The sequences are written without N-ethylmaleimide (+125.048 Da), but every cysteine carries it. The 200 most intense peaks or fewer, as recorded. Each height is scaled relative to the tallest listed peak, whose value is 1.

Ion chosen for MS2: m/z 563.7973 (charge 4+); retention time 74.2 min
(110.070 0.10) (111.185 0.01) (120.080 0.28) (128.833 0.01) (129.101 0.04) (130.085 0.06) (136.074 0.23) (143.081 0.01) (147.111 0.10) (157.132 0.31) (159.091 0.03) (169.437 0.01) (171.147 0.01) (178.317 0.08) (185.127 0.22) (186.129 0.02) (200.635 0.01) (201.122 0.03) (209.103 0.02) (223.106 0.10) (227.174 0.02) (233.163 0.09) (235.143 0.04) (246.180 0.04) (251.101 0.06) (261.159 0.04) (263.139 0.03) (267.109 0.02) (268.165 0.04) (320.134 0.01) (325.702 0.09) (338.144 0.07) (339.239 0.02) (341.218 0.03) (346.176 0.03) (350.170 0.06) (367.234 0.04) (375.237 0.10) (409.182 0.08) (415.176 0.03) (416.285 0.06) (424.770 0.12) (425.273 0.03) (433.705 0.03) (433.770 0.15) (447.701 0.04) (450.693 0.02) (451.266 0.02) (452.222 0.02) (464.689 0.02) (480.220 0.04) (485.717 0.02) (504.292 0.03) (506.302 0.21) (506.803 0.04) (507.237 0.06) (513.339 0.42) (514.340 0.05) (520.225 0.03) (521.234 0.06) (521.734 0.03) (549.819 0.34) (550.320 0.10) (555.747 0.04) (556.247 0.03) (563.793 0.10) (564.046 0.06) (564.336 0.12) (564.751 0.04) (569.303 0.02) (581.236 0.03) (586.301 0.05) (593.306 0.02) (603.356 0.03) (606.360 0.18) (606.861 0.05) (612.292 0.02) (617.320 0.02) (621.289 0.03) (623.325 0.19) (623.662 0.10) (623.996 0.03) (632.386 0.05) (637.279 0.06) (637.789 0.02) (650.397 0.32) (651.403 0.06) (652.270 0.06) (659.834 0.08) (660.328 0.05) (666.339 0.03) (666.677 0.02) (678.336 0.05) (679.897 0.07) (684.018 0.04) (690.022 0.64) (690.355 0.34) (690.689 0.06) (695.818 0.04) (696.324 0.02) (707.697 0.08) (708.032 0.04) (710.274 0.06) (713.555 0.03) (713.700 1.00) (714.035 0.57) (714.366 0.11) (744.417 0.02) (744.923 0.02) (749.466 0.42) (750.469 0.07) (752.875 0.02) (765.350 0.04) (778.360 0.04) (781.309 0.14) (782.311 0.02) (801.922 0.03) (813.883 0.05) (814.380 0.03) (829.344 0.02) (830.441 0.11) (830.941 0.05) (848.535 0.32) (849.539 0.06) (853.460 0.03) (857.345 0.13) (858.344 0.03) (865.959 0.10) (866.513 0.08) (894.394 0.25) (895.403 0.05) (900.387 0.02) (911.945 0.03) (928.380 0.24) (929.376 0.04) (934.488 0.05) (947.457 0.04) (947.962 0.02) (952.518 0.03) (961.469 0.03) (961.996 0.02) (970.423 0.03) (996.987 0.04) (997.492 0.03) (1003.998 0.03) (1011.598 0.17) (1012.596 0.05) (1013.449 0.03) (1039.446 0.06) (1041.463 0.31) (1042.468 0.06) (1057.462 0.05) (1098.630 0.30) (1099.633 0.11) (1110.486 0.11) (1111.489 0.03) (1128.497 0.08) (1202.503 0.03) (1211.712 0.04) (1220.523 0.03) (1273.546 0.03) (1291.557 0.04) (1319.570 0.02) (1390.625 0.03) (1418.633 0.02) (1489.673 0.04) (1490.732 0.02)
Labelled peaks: [(147.11, "y1 +K"), (246.18, "y2 +V"), (416.29, "y4 +GL"), (513.34, "y5 +P"), (650.40, "y6 +H"), (325.70, "y6^2+"), (749.47, "y7 +V"), (375.24, "y7^2+"), (848.54, "y8 +V"), (424.77, "y8^2+"), (1011.60, "y9 +Y"), (506.30, "y9^2+"), (1098.63, "y10 +S"), (549.82, "y10^2+"), (1211.71, "y11 +L"), (606.36, "y11^2+"), (679.90, "y12^2+ +F"), (744.42, "y13^2+ +E"), (801.92, "y14^2+ +D"), (830.44, "y15^2+ +G"), (865.96, "y16^2+ +A"), (934.49, "y17^2+ +H"), (623.33, "y17^3+"), (666.34, "y18^3+ +E"), (690.02, "y19^3+ +A"), (713.70, "y20^3+ +A"), (185.13, "b2 +IA"), (593.31, "b6"), (765.35, "b8 +GD"), (894.39, "b9 +E"), (447.70, "b9^2+"), (1041.46, "b10 +F"), (521.23, "b10^2+"), (621.29, "b12^2+ +LS"), (947.46, "b18^2+"), (1004.00, "b19^2+ +L"), (129.10, "y1-H2O"), (130.09, "y1-NH3"), (612.29, "b12-H2O^2+"), (157.13, "a2"), (563.79, "p^4+"), (143.08, "int. AA"), (201.12, "int. LS"), (209.10, "int. HA"), (223.11, "int. SY-CO"), (233.16, "int. FL-CO"), (235.14, "int. YV-CO"), (251.10, "int. SY"), (261.16, "int. FL"), (263.14, "int. YV"), (267.11, "int. EH"), (268.17, "int. PGL"), (320.13, "int. AEH-H2O"), (338.14, "int. AEH"), (350.17, "int. SYV"), (367.23, "int. PGLV"), (409.18, "int. AAEH"), (110.07, "immonium H"), (120.08, "immonium F"), (136.07, "immonium Y"), (186.13, "b2 iso1"), (425.27, "y8^2+ iso1"), (506.80, "y9^2+ iso1"), (514.34, "y5 iso1"), (521.73, "b10^2+ iso1"), (550.32, "y10^2+ iso1"), (564.05, "p^4+ iso1"), (606.86, "y11^2+ iso1"), (623.66, "y17^3+ iso1"), (624.00, "y17^3+ iso2"), (651.40, "y6 iso1"), (666.68, "y18^3+ iso1"), (690.36, "y19^3+ iso1"), (690.69, "y19^3+ iso2"), (714.04, "y20^3+ iso1"), (714.37, "y20^3+ iso2"), (744.92, "y13^2+ iso1"), (750.47, "y7 iso1"), (830.94, "y15^2+ iso1"), (849.54, "y8 iso1"), (895.40, "b9 iso1"), (947.96, "b18^2+ iso1"), (1012.60, "y9 iso1"), (1042.47, "b10 iso1"), (1099.63, "y10 iso1")]
Candidate: IAAEHAGDEFLSYVVHPGLVK, probability 99%
Elemental formula: C104H158N26O30 | Calculated mass: 2251.1637 Da | Explained intensity: 75% | Taxon: Rhodotorula toruloides | Observed mass: 2251.160 Da | Residues the ladder does not order: none

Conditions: The study's record names Yarrowia lipolytica and Rhodotorula toruloides. Recorded for this sample: strain: IFO0880; material: cells; method: label-free data-dependent acquisition, Orbitrap Fusion Lumos. The digestion used trypsin. MS/MS fragmentation: HCD.